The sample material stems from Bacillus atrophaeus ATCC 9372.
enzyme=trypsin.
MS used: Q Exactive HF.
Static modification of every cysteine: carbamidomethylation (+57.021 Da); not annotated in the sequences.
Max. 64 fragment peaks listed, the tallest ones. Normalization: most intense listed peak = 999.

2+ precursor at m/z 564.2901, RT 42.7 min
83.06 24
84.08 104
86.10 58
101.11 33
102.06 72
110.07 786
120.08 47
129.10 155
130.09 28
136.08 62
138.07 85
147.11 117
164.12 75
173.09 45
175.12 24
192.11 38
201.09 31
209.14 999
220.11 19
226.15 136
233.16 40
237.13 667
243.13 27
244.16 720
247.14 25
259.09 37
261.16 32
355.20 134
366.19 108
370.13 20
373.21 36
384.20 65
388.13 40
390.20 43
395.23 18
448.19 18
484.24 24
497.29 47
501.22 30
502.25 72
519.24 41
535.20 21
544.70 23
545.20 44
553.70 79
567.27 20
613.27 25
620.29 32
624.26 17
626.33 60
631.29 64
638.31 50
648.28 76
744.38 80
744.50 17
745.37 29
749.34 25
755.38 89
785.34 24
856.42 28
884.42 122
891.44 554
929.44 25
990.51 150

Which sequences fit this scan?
{"HVFLEEEPK": "firm"}

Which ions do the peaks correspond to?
{"84.08": "imm(K-NH3)", "86.10": "imm(L/I)", "101.11": "imm(K)", "102.06": "imm(E)", "110.07": "imm(H)", "120.08": "imm(F)", "129.10": "y1-H2O+", "130.09": "y1-NH3+", "147.11": "y1+", "209.14": "a2+", "226.15": "y2-H2O+", "233.16": "int(FL-CO)", "237.13": "b2+", "243.13": "int(LE)", "244.16": "y2+", "247.14": "int(VF)", "259.09": "int(EE)", "261.16": "int(FL)", "355.20": "y3-H2O+", "366.19": "b3-H2O+", "370.13": "int(EEE-H2O)", "373.21": "y3+", "384.20": "b3+", "388.13": "int(EEE)", "390.20": "int(FLE)", "484.24": "y4-H2O+", "497.29": "b4+", "502.25": "y4+", "519.24": "int(FLEE)", "613.27": "y5-H2O+", "626.33": "b5+", "631.29": "y5+", "744.38": "y6+", "755.38": "b6+", "856.42": "a7+", "884.42": "b7+", "891.44": "y7+", "990.51": "y8+"}

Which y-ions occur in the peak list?
y1, y2, y3, y4, y5, y6, y7 and y8.

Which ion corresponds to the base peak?
The signal at m/z 209.14 is annotated a2+: the first 2 residues (HV), charge 1+, minus CO.

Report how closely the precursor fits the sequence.
Expected m/z 564.2902; deviation -0.2 ppm.

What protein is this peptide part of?
Cell shape-determining protein MreB (mreB, A0ABN3ZDS0), residues 125 to 133.